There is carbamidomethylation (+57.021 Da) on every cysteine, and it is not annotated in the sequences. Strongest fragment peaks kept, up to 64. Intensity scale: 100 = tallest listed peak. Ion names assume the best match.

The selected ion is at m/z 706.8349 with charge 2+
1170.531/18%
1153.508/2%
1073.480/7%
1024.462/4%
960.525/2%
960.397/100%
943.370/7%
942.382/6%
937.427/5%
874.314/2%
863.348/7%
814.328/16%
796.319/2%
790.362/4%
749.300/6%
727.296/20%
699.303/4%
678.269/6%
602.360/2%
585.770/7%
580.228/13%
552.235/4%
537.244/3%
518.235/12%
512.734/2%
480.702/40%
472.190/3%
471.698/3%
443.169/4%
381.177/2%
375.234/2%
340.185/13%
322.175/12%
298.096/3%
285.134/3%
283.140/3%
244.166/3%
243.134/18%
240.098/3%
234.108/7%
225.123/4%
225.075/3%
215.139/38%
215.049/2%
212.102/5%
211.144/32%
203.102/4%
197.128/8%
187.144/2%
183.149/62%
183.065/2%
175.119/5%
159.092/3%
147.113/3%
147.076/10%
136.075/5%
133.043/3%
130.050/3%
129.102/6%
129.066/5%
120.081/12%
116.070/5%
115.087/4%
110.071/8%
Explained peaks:
147.076,y1 +Q
234.108,y2 +S
381.177,y3 +F
518.235,y4 +H
678.269,y5 +C
749.300,y6 +A
863.348,y7 +N
960.397,y8 +P
480.702,y8^2
1073.480,y9 +L
537.244,y9^2
1170.531,y10 +P
585.770,y10^2
243.134,b2 +EL
340.185,b3 +P
129.066,y1-18
130.050,y1-17
942.382,y8-18
943.370,y8-17
471.698,y8-18^2
472.190,y8-17^2
1153.508,y10-17
225.123,b2-18
322.175,b3-18
215.139,a2
183.149,internal LP-28
211.144,internal LP
212.102,internal PN
283.140,internal PNA
285.134,internal HF
298.096,internal CH
443.169,internal PNAC
580.228,internal PNACH
727.296,internal PNACHF
110.071,H immonium
120.081,F immonium
133.043,C(cam) immonium
Top hit: ELPLPNACHFSQ (prob. 0.99)
Modified residues: only the fixed ones
Chemical formula: C62H93N17O19S
Monoisotopic mass: 1411.6554 Da
Matched intensity: 83%
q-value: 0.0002
Precursor neutral mass: 1411.655 Da

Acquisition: Experimental condition: organism: Brassica napus; material: rapeseed protein isolate; extract: alkaline extraction, acid precipitation, soluble at pH 7.2, ultrafiltration 3 kDa. The proteins were cleaved with trypsin. Instrument = Orbitrap Exploris 480; fragmentation = HCD.